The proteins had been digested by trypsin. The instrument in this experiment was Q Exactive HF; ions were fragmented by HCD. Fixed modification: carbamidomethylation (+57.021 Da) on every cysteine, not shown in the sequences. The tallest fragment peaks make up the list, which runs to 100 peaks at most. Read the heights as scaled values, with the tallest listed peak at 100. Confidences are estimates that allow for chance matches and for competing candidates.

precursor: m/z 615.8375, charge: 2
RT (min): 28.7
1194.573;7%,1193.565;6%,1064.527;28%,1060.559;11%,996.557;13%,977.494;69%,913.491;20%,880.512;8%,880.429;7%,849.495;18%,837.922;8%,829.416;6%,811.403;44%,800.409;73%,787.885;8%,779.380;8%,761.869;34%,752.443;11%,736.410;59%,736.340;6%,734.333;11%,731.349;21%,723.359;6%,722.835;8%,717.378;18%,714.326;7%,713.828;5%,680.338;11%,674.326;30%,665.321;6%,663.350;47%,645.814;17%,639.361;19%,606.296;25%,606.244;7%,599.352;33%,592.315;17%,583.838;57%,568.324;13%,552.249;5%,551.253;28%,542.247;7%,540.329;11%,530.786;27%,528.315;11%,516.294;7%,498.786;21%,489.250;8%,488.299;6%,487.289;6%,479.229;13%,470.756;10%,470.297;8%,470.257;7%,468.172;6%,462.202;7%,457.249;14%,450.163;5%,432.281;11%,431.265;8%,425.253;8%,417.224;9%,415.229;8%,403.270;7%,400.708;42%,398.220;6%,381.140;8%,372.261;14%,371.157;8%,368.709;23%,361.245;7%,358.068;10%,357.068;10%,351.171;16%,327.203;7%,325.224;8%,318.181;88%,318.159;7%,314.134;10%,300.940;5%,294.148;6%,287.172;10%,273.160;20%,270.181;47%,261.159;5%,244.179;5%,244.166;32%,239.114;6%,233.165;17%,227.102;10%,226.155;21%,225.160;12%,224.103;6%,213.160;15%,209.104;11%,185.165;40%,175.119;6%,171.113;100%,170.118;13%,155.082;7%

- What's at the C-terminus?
  Lysine (K).

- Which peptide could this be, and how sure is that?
  GIFIHAIQGM(+15.99)K, secure

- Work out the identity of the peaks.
  294.148 = y2; 351.171 = y3; 479.229 = y4; 592.315 = y5; 663.350 = y6; 800.409 = y7; 400.708 = y7++; 913.491 = y8; 457.249 = y8++; 1060.559 = y9; 530.786 = y9++; 171.113 = b2; 318.181 = b3; 431.265 = b4; 568.324 = b5; 639.361 = b6; 752.443 = b7; 880.512 = b8; 287.172 = y3-CH4SO; 415.229 = y4-CH4SO; 462.202 = y4-NH3; 528.315 = y5-CH4SO; 599.352 = y6-CH4SO; 736.410 = y7-CH4SO; 368.709 = y7-CH4SO++; 849.495 = y8-CH4SO; 425.253 = y8-CH4SO++; 996.557 = y9-CH4SO; 498.786 = y9-CH4SO++; 403.270 = a4; 540.329 = a5; 583.838 = p-CH4SO++; 398.220 = int(FIH)

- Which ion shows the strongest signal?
  That peak, m/z 171.113, is b2: the first 2 residues (GI), charge 1+.

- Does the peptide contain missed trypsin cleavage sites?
  No, none.

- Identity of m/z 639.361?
  The peak at m/z 639.361 is the ion b6, which here means the first 6 residues (GIFIHA), charge 1+.

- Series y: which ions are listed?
  y2, y3, y4, y5, y6, y7, y8 and y9.